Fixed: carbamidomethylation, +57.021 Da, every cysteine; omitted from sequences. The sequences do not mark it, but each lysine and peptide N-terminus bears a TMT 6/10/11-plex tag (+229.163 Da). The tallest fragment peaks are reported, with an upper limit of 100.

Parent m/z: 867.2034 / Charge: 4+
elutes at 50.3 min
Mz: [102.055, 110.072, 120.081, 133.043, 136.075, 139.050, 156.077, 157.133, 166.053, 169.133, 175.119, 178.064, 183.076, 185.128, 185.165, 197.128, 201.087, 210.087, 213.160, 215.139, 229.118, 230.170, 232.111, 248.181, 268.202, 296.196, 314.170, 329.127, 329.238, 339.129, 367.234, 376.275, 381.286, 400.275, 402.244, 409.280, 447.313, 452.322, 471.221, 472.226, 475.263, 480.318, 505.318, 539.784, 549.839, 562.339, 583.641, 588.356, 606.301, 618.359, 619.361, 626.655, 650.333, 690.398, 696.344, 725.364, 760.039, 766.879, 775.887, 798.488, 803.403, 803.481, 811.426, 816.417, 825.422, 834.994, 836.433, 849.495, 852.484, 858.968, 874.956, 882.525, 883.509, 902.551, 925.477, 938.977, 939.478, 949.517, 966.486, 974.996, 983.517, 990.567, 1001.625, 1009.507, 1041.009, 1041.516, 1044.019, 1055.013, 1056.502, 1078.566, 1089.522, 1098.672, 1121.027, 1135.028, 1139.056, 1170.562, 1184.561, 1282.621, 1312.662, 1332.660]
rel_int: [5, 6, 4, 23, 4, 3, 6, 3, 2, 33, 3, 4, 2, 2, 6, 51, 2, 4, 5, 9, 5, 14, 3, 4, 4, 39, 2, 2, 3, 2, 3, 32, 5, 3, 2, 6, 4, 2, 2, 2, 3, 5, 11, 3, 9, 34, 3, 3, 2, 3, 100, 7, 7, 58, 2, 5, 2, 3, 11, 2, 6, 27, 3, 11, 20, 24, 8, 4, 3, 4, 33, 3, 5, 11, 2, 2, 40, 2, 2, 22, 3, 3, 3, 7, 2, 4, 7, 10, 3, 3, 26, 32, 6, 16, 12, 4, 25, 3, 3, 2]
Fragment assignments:
376.275 y1 +K
505.318 y2 +E
562.339 y3 +G
619.361 y4 +G
690.398 y5 +A
803.481 y6 +I
402.244 y6++
902.551 y7 +V
1001.625 y8 +V
1098.672 y9 +P
549.839 y9++
329.238 b1 +V
400.275 b2 +A
836.433 b6
949.517 b7 +I
1078.566 b8 +E
1312.662 b10 +SF
725.364 b11++ +H
775.887 b12++ +T
825.422 b13++ +V
874.956 b14++ +V
939.478 b15++ +E
974.996 b16++ +A
1055.013 b17++ +C
1135.028 b18++ +C
1184.561 b19++ +V
1282.621 b21++ +PV
766.879 b12-H2O++
816.417 b13-H2O++
157.133 int(IA-CO)
169.133 int(VP-CO)
183.076 int(EA-H2O)
185.128 int(IA)
185.165 int(VI-CO)
197.128 int(VP)
201.087 int(EA)
213.160 int(VI)
229.118 int(DI)
296.196 int(VPV)
409.280 int(PVVI)
480.318 int(PVVIA)
102.055 imm(E)
110.072 imm(H)
120.081 imm(F)
133.043 imm(C(cam))
136.075 imm(Y)
230.170 whole tag
First choice: VAYTGDIESFHTVVEACCVPVVIAGGEK
Confidence: 0.99
Calculated mass: 3464.7726 Da
Cleavages seen: 23 of 27
Protein's organism: Oceanidesulfovibrio marinus
Precursor neutral mass: 3464.784 Da
Stretches of unproven order: Y3-D6, S9-F10

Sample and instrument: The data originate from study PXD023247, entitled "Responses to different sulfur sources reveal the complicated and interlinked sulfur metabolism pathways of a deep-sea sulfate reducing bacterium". Sampled organism(s): Oceanidesulfovibrio marinus. Sample conditions: run type: fraction series; strain: CS1; material: cells. The protease used was trypsin. Fragmentation: HCD; instrument: Q Exactive Plus.